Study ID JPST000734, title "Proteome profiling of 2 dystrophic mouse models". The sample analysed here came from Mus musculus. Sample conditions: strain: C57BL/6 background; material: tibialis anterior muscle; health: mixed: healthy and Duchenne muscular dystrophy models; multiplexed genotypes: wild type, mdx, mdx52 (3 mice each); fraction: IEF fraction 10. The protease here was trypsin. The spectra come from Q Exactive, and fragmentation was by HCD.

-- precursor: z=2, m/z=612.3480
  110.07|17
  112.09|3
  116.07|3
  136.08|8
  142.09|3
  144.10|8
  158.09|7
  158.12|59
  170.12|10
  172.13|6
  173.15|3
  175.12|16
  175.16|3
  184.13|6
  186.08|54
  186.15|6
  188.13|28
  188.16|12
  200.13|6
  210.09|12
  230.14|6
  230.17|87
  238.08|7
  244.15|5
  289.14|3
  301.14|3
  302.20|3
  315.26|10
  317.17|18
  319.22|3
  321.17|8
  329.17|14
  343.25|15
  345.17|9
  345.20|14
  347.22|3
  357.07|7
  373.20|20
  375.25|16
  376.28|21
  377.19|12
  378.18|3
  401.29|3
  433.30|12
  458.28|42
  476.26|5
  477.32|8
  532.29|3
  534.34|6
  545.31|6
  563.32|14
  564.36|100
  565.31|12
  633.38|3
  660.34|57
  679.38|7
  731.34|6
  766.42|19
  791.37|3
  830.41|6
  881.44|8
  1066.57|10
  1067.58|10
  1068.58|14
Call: (tmt)-LDSN(deam)STK(tmt)
Certainty: near certain, 99%
Next best: none
Cleavages seen: 6 of 6
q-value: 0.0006
Protein: Cardiomyopathy-associated protein 5 (Cmya5, Q70KF4)
Protein positions: 1534-1540
Residues the ladder does not order: none
Peak annotations: y3 = 564.36, intact tag = 230.17, b4 = 660.34, b2 = 458.28, y1 = 376.28, y5 = 766.42, b1 = 343.25, a1 = 315.26, y6 = 881.44, y2 = 477.32, y4 = 679.38, b6-H2O = 830.41, b3 = 545.31